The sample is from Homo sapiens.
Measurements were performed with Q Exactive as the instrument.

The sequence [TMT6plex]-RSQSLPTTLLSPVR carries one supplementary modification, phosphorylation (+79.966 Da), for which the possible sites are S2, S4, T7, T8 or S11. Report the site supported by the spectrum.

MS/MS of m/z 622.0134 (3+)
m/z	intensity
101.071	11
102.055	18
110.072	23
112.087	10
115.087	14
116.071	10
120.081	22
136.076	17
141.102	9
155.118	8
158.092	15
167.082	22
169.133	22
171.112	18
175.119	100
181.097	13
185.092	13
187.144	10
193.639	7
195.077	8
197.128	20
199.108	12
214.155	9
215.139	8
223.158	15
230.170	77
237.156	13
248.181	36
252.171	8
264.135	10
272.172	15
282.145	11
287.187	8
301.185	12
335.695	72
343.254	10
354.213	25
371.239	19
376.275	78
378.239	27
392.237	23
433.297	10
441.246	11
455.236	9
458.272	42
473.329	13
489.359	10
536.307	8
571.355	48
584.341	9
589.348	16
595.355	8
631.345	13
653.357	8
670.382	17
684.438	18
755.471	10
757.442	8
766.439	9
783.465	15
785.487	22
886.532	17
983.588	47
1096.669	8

The ion evidence from b2++ at 237.156 and b3++ at 301.185 matches a modified S4 and not a modification on S2. Modification at S4 explains y8+ at 886.532, y9+ at 983.588 and y10+ at 1096.669; modification at T7 does not. The ion evidence from y7+ at 785.487, y8+ at 886.532 and y9+ at 983.588 matches a modified S4 and not a modification on T8. [TMT6plex]-RSQS[Phospho]LPTTLLSPVR, modified at S4.

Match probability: 99%
Assignments:
| m/z | ion |
|---|---|
| 101.071 | Imm-Q |
| 112.087 | Imm-R-NH3 |
| 158.092 | y1-NH3+ |
| 167.082 | int(SP-H2O) |
| 169.133 | int(PV-CO) |
| 171.112 | int(PT-CO) |
| 175.119 | y1+ |
| 181.097 | int(PT-H2O) |
| 185.092 | int(SP) |
| 187.144 | int(TL-CO) |
| 193.639 | b1++ |
| 197.128 | int(PV) |
| 199.108 | int(PT) |
| 215.139 | int(TL) |
| 230.170 | tag ion |
| 237.156 | b2++ |
| 301.185 | b3++ |
| 335.695 | b4-H3PO4++ |
| 354.213 | y3-NH3+ |
| 371.239 | y3+ |
| 392.237 | b5-H3PO4++ |
| 441.246 | y4-NH3+ |
| 458.272 | y4+ |
| 571.355 | y5+ |
| 584.341 | b3-NH3+ |
| 589.348 | p-H3PO4+++ |
| 670.382 | b4-H3PO4+ |
| 684.438 | y6+ |
| 783.465 | b5-H3PO4+ |
| 785.487 | y7+ |
| 886.532 | y8+ |
| 983.588 | y9+ |
| 1096.669 | y10+ |